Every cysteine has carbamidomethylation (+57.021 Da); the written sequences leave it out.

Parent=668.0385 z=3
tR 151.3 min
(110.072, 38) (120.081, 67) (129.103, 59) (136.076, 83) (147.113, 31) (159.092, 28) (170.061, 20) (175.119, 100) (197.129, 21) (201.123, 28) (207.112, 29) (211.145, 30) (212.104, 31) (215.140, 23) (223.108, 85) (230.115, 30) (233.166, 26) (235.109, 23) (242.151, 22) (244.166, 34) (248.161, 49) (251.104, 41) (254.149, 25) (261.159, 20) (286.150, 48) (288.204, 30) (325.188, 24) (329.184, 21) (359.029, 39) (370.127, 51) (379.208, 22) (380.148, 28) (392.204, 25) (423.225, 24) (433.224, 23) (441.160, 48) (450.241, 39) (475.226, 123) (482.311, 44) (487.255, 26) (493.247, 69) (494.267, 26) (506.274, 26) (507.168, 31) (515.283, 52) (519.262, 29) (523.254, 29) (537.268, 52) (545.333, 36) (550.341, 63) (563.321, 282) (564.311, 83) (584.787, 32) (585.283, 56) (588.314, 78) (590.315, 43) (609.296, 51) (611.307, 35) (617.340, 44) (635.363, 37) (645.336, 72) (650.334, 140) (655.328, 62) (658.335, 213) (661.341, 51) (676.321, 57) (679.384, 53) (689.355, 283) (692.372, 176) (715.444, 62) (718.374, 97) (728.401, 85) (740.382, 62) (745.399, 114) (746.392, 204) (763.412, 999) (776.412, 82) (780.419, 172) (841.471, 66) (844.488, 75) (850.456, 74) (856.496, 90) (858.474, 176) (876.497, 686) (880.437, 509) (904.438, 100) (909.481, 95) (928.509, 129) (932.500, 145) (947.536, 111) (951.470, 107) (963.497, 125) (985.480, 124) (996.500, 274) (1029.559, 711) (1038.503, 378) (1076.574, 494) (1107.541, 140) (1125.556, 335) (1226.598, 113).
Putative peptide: QLHALAELPPGATLNIDTK
Match probability: 0.99
Formula: C89H148N24O28
Monoisotopic mass: 2001.0895 Da
Explained intensity: 33%
Backbone bonds with an ion: 10 of 18
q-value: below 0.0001
Order not fixed by the main ion series: Q1-L2, A4-E7, A12-L14, N15-D17
Peak labels:
m/z 110.072: Imm-H
m/z 129.103: y1-H2O
m/z 147.113: y1
m/z 212.104: internal-GAT-H2O
m/z 230.115: internal-GAT
m/z 242.151: b2
m/z 248.161: y2
m/z 329.184: internal-TLN
m/z 379.208: b3
m/z 433.224: b4-NH3
m/z 506.274: y10-H2O²⁺
m/z 515.283: y10²⁺
m/z 564.311: b11²⁺
m/z 590.315: y5
m/z 617.340: b6-NH3
m/z 745.399: b7-H2O
m/z 746.392: b7-NH3
m/z 763.412: b7
m/z 876.497: b8
m/z 928.509: b18²⁺
m/z 932.500: y9
m/z 1029.559: y10

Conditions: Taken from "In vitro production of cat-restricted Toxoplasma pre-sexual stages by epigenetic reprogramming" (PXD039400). Organisms in this study: Homo sapiens and Toxoplasma gondii RH. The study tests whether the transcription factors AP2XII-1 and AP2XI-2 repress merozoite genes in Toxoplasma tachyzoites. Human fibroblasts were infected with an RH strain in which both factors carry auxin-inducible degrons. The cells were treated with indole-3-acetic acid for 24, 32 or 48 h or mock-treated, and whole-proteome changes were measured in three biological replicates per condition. Digestion was done with trypsin. MS used: Q Exactive HF.